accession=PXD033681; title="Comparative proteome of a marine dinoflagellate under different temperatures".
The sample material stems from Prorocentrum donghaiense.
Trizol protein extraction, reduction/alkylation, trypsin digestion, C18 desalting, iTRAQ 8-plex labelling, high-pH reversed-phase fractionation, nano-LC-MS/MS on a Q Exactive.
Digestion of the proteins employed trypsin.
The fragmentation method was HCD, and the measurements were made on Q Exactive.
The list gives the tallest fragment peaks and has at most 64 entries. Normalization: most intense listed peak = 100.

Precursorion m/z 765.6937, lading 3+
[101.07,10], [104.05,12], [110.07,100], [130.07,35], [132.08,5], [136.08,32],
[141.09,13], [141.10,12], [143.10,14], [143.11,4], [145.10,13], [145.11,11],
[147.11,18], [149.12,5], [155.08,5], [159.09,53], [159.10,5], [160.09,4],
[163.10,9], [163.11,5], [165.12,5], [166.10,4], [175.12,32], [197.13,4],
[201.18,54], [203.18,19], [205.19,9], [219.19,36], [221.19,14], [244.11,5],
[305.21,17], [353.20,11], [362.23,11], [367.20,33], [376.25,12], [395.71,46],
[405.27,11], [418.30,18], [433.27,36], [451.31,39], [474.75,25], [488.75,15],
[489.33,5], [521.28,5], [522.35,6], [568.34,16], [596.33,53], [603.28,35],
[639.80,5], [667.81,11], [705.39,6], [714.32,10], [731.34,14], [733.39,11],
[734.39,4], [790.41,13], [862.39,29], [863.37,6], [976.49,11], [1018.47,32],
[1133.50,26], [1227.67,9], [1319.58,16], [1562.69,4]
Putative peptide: [+304.2054]-GAYHGWWDGVMQGAGNER
Reliability: very high
Molecular formula: C94[13C]7H143N30[15N]O29S
Calculated monoisotopic mass: 2294.0594 Da
Backbone bonds with an ion: 13 of 17
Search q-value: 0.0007
Measured neutral mass: 2294.059 Da
Order taken from the database: G13-E17
What each peak is:
101.07 immonium Q
104.05 immonium M
110.07 immonium H
136.08 immonium Y
159.09 immonium W
175.12 y1
244.11 internal GW
305.21 intact tag
362.23 b1
367.20 b4^2
395.71 b5^2
405.27 a2
433.27 b2
488.75 b6^2
568.34 a3
596.33 b3
603.28 y6
667.81 b9^2
705.39 a4
714.32 y7-17
731.34 y7
733.39 b4
790.41 b5
862.39 y8
976.49 b6
1018.47 y10
1133.50 y11
1319.58 y12
1562.69 y14